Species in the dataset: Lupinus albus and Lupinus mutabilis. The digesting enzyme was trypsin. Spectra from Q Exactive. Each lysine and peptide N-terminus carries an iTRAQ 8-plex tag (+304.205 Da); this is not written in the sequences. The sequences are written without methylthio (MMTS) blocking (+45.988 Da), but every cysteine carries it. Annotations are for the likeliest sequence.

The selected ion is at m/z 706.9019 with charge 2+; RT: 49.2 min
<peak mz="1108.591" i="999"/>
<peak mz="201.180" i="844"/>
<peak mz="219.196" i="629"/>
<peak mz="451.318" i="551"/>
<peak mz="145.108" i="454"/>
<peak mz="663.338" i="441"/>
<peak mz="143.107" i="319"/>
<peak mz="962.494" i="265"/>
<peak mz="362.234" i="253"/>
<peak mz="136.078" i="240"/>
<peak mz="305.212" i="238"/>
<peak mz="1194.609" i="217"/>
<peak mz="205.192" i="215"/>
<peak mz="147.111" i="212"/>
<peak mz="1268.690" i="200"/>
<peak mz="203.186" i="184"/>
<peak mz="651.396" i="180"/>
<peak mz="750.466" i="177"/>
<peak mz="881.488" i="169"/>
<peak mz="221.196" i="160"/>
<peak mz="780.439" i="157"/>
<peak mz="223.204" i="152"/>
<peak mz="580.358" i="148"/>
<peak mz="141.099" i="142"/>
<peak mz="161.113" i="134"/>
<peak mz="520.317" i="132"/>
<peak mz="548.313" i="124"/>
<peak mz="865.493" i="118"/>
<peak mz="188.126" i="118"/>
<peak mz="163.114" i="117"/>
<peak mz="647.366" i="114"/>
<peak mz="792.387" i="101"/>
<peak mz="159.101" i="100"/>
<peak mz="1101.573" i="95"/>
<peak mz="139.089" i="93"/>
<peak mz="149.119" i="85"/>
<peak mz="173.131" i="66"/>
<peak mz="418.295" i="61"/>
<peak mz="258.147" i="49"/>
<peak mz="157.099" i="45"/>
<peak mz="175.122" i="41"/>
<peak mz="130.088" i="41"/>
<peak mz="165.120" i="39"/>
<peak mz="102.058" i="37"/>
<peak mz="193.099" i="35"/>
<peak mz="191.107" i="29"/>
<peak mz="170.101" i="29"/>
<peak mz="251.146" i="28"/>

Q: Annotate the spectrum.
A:
451.318,y1 +K
750.466,y4 +EGI
865.493,y5 +D
362.234,b1 +G
548.313,b2 +W
663.338,b3 +D
792.387,b4 +E
962.494,b6 +GI
520.317,a2
305.212,whole tag

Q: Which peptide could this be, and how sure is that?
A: GWDEGIK (fairly confident, 95%)

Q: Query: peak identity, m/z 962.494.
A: m/z 962.494 = b6; the first 6 residues (GWDEGI), charge 1+.